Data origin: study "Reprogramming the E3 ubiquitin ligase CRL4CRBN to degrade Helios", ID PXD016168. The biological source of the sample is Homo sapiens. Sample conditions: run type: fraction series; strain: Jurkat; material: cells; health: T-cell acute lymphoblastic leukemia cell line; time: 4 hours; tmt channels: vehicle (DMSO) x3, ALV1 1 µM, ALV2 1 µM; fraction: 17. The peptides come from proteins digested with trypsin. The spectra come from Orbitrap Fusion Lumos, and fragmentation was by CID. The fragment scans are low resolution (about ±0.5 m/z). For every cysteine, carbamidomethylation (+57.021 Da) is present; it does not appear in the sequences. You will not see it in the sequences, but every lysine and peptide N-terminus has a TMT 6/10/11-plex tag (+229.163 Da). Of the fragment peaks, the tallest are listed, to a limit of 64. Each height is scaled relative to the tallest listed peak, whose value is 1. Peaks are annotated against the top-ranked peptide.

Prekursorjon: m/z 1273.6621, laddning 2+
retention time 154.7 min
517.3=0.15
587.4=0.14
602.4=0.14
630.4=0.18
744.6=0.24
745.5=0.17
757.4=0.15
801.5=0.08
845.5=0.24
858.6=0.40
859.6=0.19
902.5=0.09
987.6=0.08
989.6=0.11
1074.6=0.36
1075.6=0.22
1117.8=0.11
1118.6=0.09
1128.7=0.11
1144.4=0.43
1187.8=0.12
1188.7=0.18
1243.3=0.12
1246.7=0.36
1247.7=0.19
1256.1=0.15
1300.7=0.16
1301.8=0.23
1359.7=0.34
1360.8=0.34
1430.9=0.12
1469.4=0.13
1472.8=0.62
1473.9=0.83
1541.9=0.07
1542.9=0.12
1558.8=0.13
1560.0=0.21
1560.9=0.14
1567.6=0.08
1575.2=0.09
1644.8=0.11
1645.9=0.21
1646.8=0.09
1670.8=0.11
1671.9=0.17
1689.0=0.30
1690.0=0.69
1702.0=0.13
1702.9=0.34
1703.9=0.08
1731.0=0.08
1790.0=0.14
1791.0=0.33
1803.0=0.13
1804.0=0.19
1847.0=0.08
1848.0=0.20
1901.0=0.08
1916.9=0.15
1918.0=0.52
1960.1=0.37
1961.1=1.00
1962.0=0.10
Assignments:
517.3 → b3
587.4 → y5
602.4 → a4
630.4 → b4
744.6 → b5
757.4 → y7
845.5 → b6
858.6 → y8
859.6 → y8 iso1
902.5 → b7
987.6 → y9
989.6 → b8
1074.6 → y10
1075.6 → y10 iso1
1117.8 → b9
1118.6 → b9 iso1
1187.8 → y11
1246.7 → b10
1247.7 → b10 iso1
1300.7 → y12
1359.7 → b11
1360.8 → b11 iso1
1472.8 → b12
1541.9 → b13-H2O
1542.9 → b13-NH3
1560.0 → b13
1560.9 → b13 iso1
1644.8 → y15
1671.9 → b14-NH3
1689.0 → b14
1702.0 → y16
1790.0 → b15
1803.0 → y17
1847.0 → b16
1916.9 → y18
1960.1 → b17
Best hit: ETGINTGSQELLSETGISLDPR (0.99)
Theoretical neutral mass: 2545.3074 Da
Explained intensity: 51%
Cleavages seen: 15 of 21
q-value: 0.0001
Protein: Inhibitor of nuclear factor kappa-B kinase subunit alpha (CHUK, O15111)
Location: 344-365
Order not shown by the fragments: E1-G3, S18-R22